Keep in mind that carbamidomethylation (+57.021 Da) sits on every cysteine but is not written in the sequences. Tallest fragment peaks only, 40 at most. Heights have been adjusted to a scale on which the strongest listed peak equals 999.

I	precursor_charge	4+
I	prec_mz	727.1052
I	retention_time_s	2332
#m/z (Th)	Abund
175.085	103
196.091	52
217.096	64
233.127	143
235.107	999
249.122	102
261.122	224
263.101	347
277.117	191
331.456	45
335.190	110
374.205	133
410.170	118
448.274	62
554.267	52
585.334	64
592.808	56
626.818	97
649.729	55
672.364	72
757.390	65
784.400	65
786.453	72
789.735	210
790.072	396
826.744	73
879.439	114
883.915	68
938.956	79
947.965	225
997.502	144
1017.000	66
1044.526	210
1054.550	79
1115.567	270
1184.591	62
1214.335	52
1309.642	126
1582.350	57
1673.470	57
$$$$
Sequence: DFFEPYLVHSFTIGHAGSDISHLTSK [99%]
Modifications: none
Molecular formula: C134H193N33O40
Bonds covered: 15 of 25
Source protein: Carboxypeptidase Q (Fjoh_3518, A5FE42)
Precursor neutral mass: 2904.392 Da
Labelled peaks: internal PY-28 233.127, a2 235.107, internal FT 249.122, internal PY 261.122, b2 263.101, internal FE 277.117, y3 335.190, internal PYL 374.205, b3 410.170, y4 448.274, y5 585.334, y12^2 626.818, y6 672.364, y21^3 757.390, y22^3 789.735, y22^3 M+1 790.072, y17^2 879.439, y18-18^2 938.956, y18^2 947.965, y19^2 997.502, y10 1044.526, y11 1115.567, y13 1309.642

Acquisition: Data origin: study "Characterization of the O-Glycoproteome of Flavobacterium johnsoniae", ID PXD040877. Organism of origin: Flavobacterium johnsoniae UW101. The sample: strain: UW101; material: soluble fraction; extract: SDS-PAGE gel bands, trypsin digest. Digestion enzyme: trypsin. The experiment used Orbitrap Fusion Lumos as its mass spectrometer.